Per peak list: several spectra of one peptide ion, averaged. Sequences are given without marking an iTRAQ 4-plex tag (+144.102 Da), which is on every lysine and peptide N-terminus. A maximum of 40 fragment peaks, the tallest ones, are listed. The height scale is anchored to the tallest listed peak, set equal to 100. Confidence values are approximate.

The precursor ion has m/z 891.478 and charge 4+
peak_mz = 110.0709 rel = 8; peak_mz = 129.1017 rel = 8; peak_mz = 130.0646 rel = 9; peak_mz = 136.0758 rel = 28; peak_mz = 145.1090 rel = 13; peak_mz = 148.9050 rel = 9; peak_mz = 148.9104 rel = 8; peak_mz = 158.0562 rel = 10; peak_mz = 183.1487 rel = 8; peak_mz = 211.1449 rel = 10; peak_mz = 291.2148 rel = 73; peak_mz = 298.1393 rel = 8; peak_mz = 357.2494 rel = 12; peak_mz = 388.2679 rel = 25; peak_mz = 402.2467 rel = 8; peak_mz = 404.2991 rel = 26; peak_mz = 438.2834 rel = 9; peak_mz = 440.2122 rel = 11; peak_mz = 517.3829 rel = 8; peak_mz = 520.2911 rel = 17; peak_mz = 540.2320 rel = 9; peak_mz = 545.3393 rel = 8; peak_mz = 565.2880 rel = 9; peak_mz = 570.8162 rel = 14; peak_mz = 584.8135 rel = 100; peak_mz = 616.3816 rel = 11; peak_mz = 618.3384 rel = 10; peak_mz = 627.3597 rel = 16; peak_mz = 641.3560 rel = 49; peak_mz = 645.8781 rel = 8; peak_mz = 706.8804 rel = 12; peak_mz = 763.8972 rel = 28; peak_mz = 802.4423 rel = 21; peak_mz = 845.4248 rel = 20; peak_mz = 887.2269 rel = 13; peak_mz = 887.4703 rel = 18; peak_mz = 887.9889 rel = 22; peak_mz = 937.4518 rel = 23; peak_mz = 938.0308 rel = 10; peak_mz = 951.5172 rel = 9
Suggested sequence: LHNKEEEIMNYVNEIQNKEEEIIK - 90%
Elemental formula: C145[13C]12H256N38[15N]4O49S
Explained intensity: 63%
Bond coverage: 11 of 23
Protein: GRIP and coiled-coil domain-containing protein (PF3D7_0305200, O97237)
Position in protein: 560-583
Organism: Plasmodium falciparum
Order not shown by the fragments: L1-E6, N13-Q16, N17-E21
Fragment assignments:
110.0709  H immonium
136.0758  Y immonium
145.1090  intact tag
291.2148  y1
402.2467  int(KE)
404.2991  y2
517.3829  y3
520.2911  b6²⁺
584.8135  b7²⁺
641.3560  b8²⁺
645.8781  y8²⁺
706.8804  b9²⁺
763.8972  b10²⁺
845.4248  b11²⁺
887.2269  parent-NH3⁴⁺
887.4703  parent-NH3⁴⁺ 13C
887.9889  y12²⁺

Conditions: Material from Plasmodium falciparum was analysed. Precursor fragmentation: HCD.